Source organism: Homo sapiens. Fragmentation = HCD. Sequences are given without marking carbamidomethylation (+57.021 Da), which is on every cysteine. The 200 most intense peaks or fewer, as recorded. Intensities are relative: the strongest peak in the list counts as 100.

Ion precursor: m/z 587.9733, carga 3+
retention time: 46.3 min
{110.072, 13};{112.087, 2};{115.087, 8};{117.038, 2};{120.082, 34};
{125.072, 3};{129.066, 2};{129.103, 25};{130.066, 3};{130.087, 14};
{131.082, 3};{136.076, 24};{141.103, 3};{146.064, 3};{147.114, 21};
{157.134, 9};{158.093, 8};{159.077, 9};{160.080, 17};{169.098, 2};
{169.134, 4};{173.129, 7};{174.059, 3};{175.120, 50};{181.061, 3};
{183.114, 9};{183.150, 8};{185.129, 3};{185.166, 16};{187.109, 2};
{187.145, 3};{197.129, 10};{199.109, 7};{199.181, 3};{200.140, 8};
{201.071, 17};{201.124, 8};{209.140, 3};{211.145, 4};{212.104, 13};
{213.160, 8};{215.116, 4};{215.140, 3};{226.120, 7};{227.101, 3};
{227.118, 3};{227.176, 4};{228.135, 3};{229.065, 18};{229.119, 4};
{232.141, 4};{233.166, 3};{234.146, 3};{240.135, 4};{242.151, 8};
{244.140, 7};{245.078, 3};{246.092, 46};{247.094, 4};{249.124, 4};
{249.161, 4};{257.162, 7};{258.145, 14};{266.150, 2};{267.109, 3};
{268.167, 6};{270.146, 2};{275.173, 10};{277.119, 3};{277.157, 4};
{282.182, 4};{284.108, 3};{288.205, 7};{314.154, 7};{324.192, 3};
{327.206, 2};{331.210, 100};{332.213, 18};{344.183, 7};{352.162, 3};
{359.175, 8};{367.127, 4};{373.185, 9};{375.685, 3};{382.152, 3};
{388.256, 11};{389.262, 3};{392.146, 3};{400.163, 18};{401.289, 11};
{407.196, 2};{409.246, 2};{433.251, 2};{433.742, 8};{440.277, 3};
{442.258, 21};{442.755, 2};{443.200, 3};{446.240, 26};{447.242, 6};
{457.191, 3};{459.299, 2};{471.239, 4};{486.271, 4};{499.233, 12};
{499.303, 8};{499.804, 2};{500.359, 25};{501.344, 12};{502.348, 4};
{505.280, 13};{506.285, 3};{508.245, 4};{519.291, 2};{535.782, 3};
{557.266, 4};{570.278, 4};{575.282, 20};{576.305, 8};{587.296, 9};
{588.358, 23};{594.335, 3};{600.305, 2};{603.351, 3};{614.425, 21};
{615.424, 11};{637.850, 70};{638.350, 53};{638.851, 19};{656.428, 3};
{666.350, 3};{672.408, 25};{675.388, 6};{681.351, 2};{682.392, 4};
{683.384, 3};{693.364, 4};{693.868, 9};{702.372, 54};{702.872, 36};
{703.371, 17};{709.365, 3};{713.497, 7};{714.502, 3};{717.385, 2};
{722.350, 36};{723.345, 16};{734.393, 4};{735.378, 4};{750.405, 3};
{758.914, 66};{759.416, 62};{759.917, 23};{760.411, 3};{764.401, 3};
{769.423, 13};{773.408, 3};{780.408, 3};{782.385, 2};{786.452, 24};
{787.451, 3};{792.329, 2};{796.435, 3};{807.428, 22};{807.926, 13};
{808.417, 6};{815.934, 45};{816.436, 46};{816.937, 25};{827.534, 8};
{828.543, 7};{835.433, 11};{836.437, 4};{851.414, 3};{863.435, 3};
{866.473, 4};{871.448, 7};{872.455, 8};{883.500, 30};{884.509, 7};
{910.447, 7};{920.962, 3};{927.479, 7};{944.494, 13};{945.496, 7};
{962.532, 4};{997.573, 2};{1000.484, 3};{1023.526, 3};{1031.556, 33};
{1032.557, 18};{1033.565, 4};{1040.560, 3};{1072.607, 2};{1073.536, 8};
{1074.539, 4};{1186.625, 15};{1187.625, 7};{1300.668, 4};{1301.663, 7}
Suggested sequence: MNLESRPVIFEDVGR
Estimated confidence: almost certain, 99%
Modified residues: none; Calculated monoisotopic mass: 1760.8880 Da; Error: +5.7 ppm; Backbone bonds with an ion: 13 of 14; Precursor neutral mass: 1760.898 Da; Residues the ladder does not order: P7-V8
Fragment assignments:
y3 331.210
y11^2 637.850
y13^2 758.914
y13^2+i 759.416
y12^2 702.372
y11^2+i 638.350
y1 175.120
y14^2+i 816.436
b2 246.092
y14^2 815.934
y12^2+i 702.872
y6 722.350
imm. F 120.082
y9 1031.556
y4 446.240
y14^2+2i 816.937
y13^2+2i 759.917
y14-17^2 807.428
y5 575.282
y11^2+2i 638.851
y3+i 332.213
b2-17 229.065
y9+i 1032.557
y12^2+2i 703.371
int VI-28 185.166
y14-17^2+i 807.926
y7 835.433
int PV 197.129
int ESR 373.185
y1-17 158.093
b3 359.175
int VI 213.160
int NL-28 200.140
int SR 244.140
b8-17 910.447
b8 927.479
y4+i 447.242
int PV-28 169.134
y7+i 836.437
int LESR 486.271
y12-18^2 693.364
y2 232.141
int FE-28 249.124
y5-18 557.266
y9+2i 1033.565
y2-17 215.116
b2+i 247.094
b9-17 1023.526
int FE 277.119
int NL 228.135
int FED 392.146
int ED 245.078
y13-17^2 750.405
b9 1040.560
y10^2 594.335
imm. R-17 112.087